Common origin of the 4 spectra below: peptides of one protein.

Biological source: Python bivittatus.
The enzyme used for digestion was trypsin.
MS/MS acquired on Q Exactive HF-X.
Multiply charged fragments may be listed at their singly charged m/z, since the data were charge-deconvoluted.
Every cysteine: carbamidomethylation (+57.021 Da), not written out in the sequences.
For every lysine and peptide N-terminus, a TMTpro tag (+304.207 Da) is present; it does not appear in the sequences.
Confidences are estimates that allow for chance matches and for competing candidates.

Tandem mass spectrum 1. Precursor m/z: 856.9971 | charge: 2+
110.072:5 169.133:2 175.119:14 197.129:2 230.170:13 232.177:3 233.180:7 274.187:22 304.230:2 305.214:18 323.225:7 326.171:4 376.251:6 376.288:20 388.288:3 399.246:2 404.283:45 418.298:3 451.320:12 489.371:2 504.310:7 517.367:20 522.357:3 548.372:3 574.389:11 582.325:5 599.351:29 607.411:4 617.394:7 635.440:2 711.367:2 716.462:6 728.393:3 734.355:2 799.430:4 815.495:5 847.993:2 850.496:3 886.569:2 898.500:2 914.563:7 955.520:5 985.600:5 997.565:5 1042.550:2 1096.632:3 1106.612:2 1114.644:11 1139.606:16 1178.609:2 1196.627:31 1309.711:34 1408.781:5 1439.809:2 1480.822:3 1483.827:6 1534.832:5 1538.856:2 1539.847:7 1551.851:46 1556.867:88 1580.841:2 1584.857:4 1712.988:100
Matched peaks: y1 (175.119), y2 (274.187), y5 (599.351), y6 (728.393), y7 (799.430), y8 (898.500), y9 (955.520), y10 (1042.550), y11 (1139.606), y12 (1196.627), y13 (1309.711), b1 (404.283), b2 (517.367), b3 (574.389), b6 (815.495), b7 (914.563), b8 (985.600), b9 (1114.644), b12 (1439.809), y5-NH3 (582.325), y6-NH3 (711.367), y12-H2O (1178.609), b9-H2O (1096.632), a1 (376.288), a2 (489.371), a7 (886.569), prec-H2O²⁺ (847.993), prec (1712.988), PV-CO internal (169.133), PV internal (197.129), EPV internal (326.171), intact tag (305.214)
Possible peptides:
1) VLGPSGVAEPVEVR	99%

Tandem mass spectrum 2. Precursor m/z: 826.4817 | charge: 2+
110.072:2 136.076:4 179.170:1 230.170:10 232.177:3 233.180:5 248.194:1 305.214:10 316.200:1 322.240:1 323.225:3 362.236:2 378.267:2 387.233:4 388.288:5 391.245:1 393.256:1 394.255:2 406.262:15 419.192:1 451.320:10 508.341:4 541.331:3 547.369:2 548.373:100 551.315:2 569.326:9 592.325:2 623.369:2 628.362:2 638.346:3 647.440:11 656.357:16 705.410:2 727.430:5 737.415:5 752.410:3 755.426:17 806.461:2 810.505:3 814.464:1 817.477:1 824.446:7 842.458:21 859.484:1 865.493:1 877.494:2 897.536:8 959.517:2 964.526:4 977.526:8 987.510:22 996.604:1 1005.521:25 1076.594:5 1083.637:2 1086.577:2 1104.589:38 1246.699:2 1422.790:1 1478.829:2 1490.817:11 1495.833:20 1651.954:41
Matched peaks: y1 (451.320), y2 (548.373), y3 (647.440), y4 (810.505), y5 (897.536), y6 (996.604), y7 (1083.637), y8 (1246.699), b1 (406.262), b2 (569.326), b3 (656.357), b4 (755.426), b5 (842.458), b6 (1005.521), b7 (1104.589), b2-H2O (551.315), b3-H2O (638.346), b4-H2O (737.415), b5-H2O (824.446), b6-H2O (987.510), b7-H2O (1086.577), a1 (378.267), a2 (541.331), a3 (628.362), a4 (727.430), a5 (814.464), a6 (977.526), a7 (1076.594), prec-H2O²⁺ (817.477), prec (1651.954), imm Y (136.076), intact tag (305.214)
Possible peptides:
1) TYSVSYVPK	99%

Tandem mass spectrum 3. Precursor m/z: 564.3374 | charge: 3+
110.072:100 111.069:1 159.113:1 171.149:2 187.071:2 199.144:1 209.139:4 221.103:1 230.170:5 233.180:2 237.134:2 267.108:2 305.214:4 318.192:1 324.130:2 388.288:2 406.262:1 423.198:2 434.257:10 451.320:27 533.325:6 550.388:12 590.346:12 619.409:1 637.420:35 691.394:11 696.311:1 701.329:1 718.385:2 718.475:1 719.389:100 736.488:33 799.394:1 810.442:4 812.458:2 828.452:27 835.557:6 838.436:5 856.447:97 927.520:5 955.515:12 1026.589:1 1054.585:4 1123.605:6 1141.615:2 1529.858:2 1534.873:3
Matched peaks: y1 (451.320), y2 (550.388), y3 (637.420), y4 (736.488), y5 (835.557), b1 (434.257), b2 (533.325), b3 (590.346), b4 (719.389), b5 (856.447), b6 (955.515), b7 (1054.585), b8 (1141.615), y3-H2O (619.409), y4-H2O (718.475), b5-H2O (838.436), b8-H2O (1123.605), a1 (406.262), a4 (691.394), a5 (828.452), a6 (927.520), a7 (1026.589), VV-CO internal (171.149), GE internal (187.071), VV internal (199.144), HV-CO internal (209.139), HV internal (237.134), EH internal (267.108), GEH internal (324.130), VGEH internal (423.198), imm H (110.072), intact tag (305.214)
Possible peptides:
1) EVGEHVVSVK	99%

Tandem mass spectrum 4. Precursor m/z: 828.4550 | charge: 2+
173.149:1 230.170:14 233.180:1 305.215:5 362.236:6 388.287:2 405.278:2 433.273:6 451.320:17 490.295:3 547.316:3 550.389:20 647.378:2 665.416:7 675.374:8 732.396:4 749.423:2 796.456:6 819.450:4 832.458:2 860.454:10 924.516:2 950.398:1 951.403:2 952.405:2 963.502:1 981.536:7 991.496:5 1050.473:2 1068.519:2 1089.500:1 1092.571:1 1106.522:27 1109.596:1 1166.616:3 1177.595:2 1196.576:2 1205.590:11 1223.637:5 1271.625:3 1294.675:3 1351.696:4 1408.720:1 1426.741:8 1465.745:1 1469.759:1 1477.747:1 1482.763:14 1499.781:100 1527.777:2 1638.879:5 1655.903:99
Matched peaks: y1 (451.320), y2 (550.389), y3 (665.416), y4 (796.456), y5 (924.516), y6 (981.536), y7 (1109.596), y8 (1166.616), y9 (1223.637), y10 (1294.675), b1 (362.236), b2 (433.273), b3 (490.295), b4 (547.316), b5 (675.374), b6 (732.396), b7 (860.454), b8 (991.496), b9 (1106.522), b10 (1205.590), y7-NH3 (1092.571), b9-NH3 (1089.500), a2 (405.278), a5 (647.378), a7 (832.458), a8 (963.502), a10 (1177.595), prec-H2O²⁺ (819.450), prec (1655.903), intact tag (305.215)
Possible peptides:
1) GAGGQGQMDVK	99%

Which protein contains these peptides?
Filamin-C (FLNC, A0A9F5IMK9).